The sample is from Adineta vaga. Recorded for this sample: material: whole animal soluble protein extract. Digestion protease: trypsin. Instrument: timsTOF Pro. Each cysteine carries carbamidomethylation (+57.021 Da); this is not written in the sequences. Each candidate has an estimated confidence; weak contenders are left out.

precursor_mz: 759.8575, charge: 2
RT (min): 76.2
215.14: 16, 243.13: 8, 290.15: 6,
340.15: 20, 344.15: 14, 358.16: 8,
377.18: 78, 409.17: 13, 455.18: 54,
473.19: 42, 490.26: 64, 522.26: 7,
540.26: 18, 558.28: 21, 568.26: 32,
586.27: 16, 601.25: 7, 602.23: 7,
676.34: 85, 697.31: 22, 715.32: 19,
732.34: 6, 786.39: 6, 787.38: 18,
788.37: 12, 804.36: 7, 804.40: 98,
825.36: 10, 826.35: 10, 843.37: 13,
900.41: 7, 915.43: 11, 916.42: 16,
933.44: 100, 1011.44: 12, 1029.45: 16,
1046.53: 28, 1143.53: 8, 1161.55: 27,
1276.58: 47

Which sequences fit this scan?
EIDDLEQWISDR
Match probability: 99%
Alternatives: none close

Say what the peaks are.
290.15 y2; 377.18 y3; 490.26 y4; 676.34 y5; 804.40 y6; 933.44 y7; 1046.53 y8; 1161.55 y9; 1276.58 y10; 243.13 b2; 358.16 b3; 473.19 b4; 586.27 b5; 715.32 b6; 843.37 b7; 1029.45 b8; 786.39 y6-18; 787.38 y6-17; 915.43 y7-18; 916.42 y7-17; 1143.53 y9-18; 340.15 b3-18; 455.18 b4-18; 568.26 b5-18; 697.31 b6-18; 825.36 b7-18; 826.35 b7-17; 1011.44 b8-18; 215.14 a2; 558.28 a5; 344.15 int IDD

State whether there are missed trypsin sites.
Missed sites: 0.

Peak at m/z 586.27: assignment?
The signal at m/z 586.27 is annotated b5: the first 5 residues (EIDDL), charge 1+.